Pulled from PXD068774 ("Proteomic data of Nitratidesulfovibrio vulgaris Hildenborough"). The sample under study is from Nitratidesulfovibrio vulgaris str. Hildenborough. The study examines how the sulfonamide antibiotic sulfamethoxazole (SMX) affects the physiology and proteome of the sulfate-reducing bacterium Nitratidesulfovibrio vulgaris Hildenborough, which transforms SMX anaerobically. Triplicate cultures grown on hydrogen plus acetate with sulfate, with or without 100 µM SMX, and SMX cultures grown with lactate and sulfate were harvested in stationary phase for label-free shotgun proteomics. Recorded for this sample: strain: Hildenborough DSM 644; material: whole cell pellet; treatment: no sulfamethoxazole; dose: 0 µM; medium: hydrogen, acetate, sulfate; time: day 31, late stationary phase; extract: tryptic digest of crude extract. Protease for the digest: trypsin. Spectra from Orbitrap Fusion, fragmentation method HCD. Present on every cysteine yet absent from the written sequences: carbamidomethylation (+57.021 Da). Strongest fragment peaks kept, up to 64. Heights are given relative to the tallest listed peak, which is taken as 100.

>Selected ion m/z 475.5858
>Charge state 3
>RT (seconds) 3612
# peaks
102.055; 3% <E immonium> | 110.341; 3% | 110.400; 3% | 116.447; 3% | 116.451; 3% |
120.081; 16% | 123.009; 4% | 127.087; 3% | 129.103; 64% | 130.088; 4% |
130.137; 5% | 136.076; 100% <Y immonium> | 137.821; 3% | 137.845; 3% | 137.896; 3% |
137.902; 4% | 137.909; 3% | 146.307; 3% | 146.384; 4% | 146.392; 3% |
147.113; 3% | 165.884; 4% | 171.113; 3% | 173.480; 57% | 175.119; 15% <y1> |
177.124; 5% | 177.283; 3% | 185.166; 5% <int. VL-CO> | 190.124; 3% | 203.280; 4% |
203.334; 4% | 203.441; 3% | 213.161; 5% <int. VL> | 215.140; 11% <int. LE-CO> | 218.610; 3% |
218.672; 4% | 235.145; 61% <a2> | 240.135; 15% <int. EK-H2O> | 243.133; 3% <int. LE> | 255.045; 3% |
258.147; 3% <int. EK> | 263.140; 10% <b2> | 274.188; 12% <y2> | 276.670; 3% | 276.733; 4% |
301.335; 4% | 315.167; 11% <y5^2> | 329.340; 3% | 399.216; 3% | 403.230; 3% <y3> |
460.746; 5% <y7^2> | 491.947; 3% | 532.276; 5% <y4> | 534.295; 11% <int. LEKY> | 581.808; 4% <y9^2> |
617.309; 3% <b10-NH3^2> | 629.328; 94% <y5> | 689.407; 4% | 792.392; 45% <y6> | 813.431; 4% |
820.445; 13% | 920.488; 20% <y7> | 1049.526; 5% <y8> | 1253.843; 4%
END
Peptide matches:
  YVLEKYPEEVR | 99%
Elemental formula: C66H101N15O20
Theoretical neutral mass: 1423.7347 Da
Share of listed intensity explained: 62%
Bonds covered: 9 of 10
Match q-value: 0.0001
Protein: Anaerobic ribonucleoside-triphosphate reductase, putative (DVU_2947, Q727A8)
Protein's organism: Nitratidesulfovibrio vulgaris
Neutral mass: 1423.736 Da